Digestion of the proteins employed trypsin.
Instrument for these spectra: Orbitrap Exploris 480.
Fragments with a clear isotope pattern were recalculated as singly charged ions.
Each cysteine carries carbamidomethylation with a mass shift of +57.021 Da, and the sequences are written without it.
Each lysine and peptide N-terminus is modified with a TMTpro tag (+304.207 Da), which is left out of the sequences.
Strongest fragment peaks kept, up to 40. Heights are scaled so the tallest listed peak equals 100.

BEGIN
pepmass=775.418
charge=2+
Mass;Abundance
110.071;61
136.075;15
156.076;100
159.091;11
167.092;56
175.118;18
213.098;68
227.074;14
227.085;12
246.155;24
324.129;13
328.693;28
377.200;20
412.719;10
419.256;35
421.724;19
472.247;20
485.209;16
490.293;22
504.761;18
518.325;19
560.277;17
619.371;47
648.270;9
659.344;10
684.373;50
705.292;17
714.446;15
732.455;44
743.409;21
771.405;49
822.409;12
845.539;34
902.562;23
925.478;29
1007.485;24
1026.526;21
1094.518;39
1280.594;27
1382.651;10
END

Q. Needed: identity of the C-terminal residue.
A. Residue: histidine (H).

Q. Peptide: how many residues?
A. Number of residues: 12.

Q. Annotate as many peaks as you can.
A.
m/z 156.076: y1 +H
m/z 213.098: y2 +G
m/z 485.209: y5 +GSQ
m/z 648.270: y6 +Y
m/z 705.292: y7 +G
m/z 419.256: b1 +N
m/z 518.325: b2 +V
m/z 619.371: b3 +T
m/z 732.455: b4 +I
m/z 845.539: b5 +I
m/z 902.562: b6 +G
m/z 324.129: y3-NH3
m/z 714.446: b4-H2O
m/z 110.071: immonium H
m/z 136.075: immonium Y

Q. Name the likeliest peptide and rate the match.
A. NVTIIGYGSQGH (confidence 0.99)

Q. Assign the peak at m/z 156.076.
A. Assignment for m/z 156.076: y1, i.e. the last residue (H), charge 1+.